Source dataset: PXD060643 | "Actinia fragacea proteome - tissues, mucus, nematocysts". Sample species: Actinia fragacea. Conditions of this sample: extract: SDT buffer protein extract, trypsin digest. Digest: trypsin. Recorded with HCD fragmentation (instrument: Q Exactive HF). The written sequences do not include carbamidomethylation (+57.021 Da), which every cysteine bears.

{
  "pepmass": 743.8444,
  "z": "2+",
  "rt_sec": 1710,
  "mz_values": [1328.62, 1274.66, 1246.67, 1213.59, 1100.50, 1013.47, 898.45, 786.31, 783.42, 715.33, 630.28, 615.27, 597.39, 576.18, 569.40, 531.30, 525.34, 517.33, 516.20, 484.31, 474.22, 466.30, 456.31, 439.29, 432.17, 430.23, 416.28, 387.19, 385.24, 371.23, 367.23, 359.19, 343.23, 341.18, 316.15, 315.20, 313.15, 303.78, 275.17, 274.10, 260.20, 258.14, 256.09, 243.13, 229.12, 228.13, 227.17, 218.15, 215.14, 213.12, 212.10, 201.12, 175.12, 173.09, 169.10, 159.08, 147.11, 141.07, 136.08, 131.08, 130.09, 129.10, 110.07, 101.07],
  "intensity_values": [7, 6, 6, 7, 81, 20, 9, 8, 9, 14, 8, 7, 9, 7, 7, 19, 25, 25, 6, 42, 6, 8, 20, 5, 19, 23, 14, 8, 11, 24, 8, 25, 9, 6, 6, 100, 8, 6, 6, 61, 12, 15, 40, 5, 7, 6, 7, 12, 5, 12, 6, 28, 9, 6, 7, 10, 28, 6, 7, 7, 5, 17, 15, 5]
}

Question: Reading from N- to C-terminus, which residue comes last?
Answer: Residue: lysine (K).

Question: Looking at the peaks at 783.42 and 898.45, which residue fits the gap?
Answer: They sit 115.03 apart, and that matches aspartate (D) (residue mass 115.03).

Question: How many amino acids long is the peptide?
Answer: Residues: 14.

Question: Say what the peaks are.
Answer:
129.10  y1-H2O
130.09  y1-NH3
131.08  a2
141.07  b2-H2O
147.11  y1
159.08  b2
169.10  PA internal
201.12  y2-NH3
218.15  y2
229.12  DI internal
256.09  b3-H2O
274.10  b3
315.20  y3
316.15  SDI internal
359.19  a4
387.19  b4
474.22  b5
525.34  y5
783.42  y7
898.45  y8
1013.47  y9
1100.50  y10
1213.59  y11
1328.62  y12

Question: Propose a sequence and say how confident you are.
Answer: ASDISDDEEPIPAK
Confidence: 99%

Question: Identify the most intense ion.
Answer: That's y3 at m/z 315.20, in other words the last 3 residues (PAK), charge 1+.

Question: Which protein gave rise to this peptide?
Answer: non-specific serine/threonine protein kinase (LOC116294153, A0A6P8HY11, Actinia tenebrosa), residues 393 to 406.

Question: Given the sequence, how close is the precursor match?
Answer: From the calculated m/z, 743.8490, an error of -6.2 ppm follows.